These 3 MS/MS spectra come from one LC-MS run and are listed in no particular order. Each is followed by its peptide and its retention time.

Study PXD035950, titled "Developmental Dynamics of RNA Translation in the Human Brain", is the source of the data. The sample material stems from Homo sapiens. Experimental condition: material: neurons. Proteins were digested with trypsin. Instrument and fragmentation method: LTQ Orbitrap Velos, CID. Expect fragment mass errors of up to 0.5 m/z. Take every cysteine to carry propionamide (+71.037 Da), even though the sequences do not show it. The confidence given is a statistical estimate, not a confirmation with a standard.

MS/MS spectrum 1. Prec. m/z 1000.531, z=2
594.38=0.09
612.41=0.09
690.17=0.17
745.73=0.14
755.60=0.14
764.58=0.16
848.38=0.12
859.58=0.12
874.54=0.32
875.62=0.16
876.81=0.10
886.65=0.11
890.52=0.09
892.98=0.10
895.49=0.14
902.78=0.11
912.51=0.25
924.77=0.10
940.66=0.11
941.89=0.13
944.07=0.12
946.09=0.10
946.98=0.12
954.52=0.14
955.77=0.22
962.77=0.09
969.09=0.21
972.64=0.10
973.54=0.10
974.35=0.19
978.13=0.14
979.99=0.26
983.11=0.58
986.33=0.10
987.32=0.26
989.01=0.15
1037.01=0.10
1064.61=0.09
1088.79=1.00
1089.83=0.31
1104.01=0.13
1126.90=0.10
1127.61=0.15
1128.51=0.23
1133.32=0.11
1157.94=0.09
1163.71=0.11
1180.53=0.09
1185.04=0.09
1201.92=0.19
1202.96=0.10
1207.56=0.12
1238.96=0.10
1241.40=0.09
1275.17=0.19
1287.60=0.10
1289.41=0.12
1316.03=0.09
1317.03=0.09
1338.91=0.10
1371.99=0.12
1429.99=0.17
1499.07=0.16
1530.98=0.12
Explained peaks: 745.73: y6, 874.54: y7, 875.62: y7 isotope, 912.51: b8, 1088.79: y9, 1089.83: y9 isotope, 1126.90: b10, 1201.92: y10, 1202.96: y10 isotope, 1316.03: y11, 1429.99: y12, 1530.98: y13
Leading candidate: LQDLTNNITLEDLEQLK, probability 99%
Retention time: 96.2 min

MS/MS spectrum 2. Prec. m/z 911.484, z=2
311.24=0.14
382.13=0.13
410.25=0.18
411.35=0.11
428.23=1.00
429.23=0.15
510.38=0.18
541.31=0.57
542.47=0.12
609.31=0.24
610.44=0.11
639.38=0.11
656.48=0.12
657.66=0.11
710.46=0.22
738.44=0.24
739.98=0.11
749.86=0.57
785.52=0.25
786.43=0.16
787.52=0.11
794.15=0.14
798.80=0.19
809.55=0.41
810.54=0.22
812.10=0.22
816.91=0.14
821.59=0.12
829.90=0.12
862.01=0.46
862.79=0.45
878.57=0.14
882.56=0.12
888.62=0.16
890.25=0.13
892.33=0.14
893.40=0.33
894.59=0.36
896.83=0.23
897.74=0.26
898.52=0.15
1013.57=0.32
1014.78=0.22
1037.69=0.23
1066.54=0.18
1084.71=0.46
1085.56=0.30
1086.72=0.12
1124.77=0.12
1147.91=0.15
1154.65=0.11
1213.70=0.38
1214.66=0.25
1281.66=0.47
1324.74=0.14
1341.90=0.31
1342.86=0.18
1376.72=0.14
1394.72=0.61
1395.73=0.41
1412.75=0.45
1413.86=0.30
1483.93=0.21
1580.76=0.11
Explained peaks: 311.24: a4, 410.25: b5, 428.23: y4, 429.23: y4 isotope, 541.31: y5, 542.47: y5 isotope, 609.31: b7, 610.44: b7 isotope, 639.38: y6-17, 656.48: y6, 710.46: a8, 738.44: b8, 785.52: y7, 786.43: y7 isotope, 809.55: b9, 810.54: b9 isotope, 862.01: y17^2, 1013.57: y9, 1037.69: b11, 1084.71: y10, 1085.56: y10 isotope, 1213.70: y11, 1214.66: y11 isotope, 1281.66: b13, 1324.74: y12-17, 1341.90: y12, 1342.86: y12 isotope, 1376.72: b14-18, 1394.72: b14, 1395.73: b14 isotope, 1412.75: y13, 1413.86: y13 isotope, 1483.93: y14
Leading candidate: VPAAAAQEAVEEDIPIAK, probability 99%
Retention time: 76.5 min

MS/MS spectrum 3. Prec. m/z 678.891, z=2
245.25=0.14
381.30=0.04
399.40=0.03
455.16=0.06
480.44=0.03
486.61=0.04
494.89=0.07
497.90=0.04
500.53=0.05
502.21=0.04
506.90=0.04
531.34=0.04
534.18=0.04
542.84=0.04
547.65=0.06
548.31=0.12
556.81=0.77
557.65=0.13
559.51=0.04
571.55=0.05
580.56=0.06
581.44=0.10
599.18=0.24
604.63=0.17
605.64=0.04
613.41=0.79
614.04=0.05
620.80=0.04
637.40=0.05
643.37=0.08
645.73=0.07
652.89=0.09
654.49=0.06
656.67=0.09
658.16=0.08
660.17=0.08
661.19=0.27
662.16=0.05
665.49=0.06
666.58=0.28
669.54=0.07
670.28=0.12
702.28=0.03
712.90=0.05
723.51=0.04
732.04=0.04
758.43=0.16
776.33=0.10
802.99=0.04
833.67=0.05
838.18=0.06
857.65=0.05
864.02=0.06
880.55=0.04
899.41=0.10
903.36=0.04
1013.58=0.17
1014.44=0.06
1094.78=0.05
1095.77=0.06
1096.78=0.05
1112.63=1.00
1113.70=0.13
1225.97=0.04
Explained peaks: 245.25: y2, 381.30: b4-18, 399.40: b4, 581.44: b6-18, 643.37: y6, 758.43: y7, 899.41: b9, 1013.58: b10, 1014.44: b10 isotope, 1112.63: b11, 1113.70: b11 isotope
Leading candidate: ILTATVDNANVLL, probability 99%
Retention time: 93.4 min